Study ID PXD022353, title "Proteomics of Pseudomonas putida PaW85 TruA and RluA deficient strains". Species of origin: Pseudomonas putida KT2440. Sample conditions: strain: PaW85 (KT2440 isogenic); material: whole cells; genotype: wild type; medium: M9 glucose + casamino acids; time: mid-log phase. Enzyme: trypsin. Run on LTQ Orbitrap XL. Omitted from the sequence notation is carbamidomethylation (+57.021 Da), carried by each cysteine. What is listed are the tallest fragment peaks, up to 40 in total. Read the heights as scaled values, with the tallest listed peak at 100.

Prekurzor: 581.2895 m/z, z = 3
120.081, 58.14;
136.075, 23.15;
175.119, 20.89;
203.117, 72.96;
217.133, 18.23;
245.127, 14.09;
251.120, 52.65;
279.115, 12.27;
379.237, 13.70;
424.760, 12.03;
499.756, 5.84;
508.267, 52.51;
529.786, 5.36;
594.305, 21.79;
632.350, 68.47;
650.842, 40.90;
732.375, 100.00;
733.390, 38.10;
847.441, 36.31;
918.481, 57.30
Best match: FMYLEEGDIAEIRR (0.90)
Chemical formula: C77H120N20O24S
Monoisotopic mass: 1740.8505 Da
Precursor error: -2.2 ppm
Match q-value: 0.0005
Protein match: Glutamine--fructose-6-phosphate aminotransferase [isomerizing] (glmS, Q88BX8)
Protein positions: 205-218
Order not shown by the fragments: F1-M2, E6-D8, I9-R13
Explained peaks: imm. F = 120.081; imm. Y = 136.075; y1 = 175.119; a2 = 251.120; b2 = 279.115; y6^2 = 379.237; y9^2 = 529.786; y10^2 = 594.305; y11^2 = 650.842; y12^2 = 732.375